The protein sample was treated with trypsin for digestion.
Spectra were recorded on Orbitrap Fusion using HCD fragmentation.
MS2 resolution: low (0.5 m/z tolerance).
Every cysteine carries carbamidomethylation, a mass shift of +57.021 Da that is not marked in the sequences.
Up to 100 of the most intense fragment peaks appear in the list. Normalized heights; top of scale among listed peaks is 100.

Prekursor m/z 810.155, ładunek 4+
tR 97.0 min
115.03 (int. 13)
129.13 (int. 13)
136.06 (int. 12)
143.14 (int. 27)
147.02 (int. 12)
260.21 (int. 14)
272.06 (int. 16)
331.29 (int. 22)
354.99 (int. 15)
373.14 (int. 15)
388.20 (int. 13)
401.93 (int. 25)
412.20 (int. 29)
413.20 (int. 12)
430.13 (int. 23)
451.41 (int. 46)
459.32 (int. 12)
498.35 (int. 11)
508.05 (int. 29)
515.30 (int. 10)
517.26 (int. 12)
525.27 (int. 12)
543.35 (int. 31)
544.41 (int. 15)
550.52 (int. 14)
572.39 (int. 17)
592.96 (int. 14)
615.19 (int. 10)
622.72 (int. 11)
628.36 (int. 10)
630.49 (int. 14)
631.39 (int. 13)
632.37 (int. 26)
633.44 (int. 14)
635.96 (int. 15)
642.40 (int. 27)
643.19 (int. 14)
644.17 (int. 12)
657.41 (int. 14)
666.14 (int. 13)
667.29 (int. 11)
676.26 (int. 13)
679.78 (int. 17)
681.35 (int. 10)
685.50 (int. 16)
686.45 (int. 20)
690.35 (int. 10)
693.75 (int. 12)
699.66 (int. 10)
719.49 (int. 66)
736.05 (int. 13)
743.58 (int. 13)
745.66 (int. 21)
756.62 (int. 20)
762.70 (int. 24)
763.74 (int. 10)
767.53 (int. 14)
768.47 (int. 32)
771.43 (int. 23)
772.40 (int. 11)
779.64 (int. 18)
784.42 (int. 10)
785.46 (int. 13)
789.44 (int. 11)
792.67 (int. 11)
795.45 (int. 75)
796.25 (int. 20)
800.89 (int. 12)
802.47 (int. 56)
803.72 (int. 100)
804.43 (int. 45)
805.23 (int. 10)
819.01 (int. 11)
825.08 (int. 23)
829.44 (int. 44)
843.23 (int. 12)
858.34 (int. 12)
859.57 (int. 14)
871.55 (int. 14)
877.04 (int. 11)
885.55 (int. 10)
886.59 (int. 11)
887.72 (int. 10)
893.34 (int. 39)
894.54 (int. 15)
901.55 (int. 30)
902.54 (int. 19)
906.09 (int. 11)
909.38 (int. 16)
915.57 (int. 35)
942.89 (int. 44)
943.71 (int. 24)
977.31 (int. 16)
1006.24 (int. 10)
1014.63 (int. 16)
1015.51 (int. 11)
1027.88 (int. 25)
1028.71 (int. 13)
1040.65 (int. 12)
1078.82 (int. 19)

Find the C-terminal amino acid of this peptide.
K (lysine).

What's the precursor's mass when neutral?
3236.591 Da, the result of (m/z minus 1.00728) times 4.

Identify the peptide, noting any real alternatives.
AMQIAEEKQAVAQYGSSDSGASLGDILGEALK (high)

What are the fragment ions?
451.41 b8^2, 915.57 y9, 901.55 b8, 331.29 y3 or b3, 902.54 b8+i, 635.96 b12^2, 630.49 y6, 260.21 y2, 743.58 y7, 129.13 y1-18, 147.02 y1, 517.26 y5, 858.34 y8, 136.06 immonium Y, 515.30 b5 or b9^2

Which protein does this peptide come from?
30S ribosomal protein S1 (rpsA, A0A147J5T8, Sphingomonas sanguinis), residues 533 to 564; it is shared, with other genes numbering 2.

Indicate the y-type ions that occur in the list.
y1, y2, y5, y6, y7, y8 and y9.